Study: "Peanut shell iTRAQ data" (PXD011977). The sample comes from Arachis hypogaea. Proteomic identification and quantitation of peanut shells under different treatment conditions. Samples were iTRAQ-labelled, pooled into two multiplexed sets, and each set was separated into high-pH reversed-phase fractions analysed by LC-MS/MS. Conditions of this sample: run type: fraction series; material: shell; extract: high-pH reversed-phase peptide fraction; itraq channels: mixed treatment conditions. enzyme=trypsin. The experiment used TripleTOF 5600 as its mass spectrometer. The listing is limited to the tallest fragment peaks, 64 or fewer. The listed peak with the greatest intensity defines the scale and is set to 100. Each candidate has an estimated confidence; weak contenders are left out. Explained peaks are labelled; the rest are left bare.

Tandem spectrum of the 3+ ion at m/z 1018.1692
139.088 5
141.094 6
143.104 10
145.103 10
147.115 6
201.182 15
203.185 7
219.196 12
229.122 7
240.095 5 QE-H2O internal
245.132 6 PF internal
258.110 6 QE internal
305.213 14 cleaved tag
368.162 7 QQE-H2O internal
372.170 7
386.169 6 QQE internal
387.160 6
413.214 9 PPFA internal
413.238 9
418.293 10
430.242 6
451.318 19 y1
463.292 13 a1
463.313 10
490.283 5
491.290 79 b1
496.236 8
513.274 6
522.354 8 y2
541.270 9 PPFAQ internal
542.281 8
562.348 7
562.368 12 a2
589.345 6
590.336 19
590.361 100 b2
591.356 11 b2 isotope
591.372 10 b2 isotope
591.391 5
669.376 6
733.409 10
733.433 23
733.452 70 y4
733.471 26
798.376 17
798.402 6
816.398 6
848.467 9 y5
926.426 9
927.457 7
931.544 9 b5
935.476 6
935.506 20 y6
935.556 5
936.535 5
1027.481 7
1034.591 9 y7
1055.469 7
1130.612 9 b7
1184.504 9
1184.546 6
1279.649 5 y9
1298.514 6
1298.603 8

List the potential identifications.
- [iTRAQ8plex]-WVPPFAQQEQEENMVSDPNAK[iTRAQ8plex], very strong, 99%

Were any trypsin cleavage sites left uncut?
Missed sites: 0.

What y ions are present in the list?
y1, y2, y4, y5, y6, y7 and y9.

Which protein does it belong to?
Agenet domain-containing protein (Ahy_B09g096273, A0A444XJI9), residues 161 to 181; it is shared, with other genes numbering 2.